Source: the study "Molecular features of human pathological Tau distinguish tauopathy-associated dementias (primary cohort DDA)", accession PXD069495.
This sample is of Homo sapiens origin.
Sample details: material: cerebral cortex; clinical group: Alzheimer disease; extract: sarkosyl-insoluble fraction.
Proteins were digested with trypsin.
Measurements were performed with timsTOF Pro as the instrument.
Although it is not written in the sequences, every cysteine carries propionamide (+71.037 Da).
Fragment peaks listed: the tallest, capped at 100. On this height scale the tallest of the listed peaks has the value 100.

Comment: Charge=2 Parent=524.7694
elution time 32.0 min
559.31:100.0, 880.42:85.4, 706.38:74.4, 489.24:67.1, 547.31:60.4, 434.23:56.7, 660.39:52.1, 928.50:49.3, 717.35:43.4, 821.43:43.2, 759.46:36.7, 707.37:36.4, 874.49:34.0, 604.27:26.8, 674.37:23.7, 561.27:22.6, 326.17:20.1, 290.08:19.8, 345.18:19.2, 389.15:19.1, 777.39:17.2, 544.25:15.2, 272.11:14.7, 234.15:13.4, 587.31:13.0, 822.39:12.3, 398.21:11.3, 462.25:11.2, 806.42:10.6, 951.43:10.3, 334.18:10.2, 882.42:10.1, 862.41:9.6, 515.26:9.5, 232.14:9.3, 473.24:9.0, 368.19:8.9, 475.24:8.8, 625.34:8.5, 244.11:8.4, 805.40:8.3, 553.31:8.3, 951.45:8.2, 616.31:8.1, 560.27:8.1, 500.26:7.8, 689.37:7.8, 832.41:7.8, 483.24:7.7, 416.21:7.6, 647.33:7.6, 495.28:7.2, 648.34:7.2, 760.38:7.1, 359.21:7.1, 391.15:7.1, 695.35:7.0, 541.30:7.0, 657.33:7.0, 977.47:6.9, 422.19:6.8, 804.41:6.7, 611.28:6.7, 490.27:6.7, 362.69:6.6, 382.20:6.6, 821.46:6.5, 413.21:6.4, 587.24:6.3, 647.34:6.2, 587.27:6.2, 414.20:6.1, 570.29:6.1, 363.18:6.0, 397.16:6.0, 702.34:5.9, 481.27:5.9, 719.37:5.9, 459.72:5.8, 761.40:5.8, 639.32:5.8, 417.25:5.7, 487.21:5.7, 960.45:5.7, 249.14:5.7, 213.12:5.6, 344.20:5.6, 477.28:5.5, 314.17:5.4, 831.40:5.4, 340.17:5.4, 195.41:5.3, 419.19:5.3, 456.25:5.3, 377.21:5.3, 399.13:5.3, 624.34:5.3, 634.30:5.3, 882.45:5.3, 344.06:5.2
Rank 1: CDVLIGETK
Posterior probability: 0.99
Molecular formula: C44H77N11O16S
Error: -2.7 ppm
Explained intensity: 19%
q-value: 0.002
Protein: Auxilin (DNAJC6, O75061)
Organism: Homo sapiens
Order not fixed by the main ion series: E7-K9
Explained peaks:
ion	m/z
y3	377.21
y4	434.23
y5	547.31
y6	660.39
y7	759.46
y8	874.49
b2	290.08
b3	389.15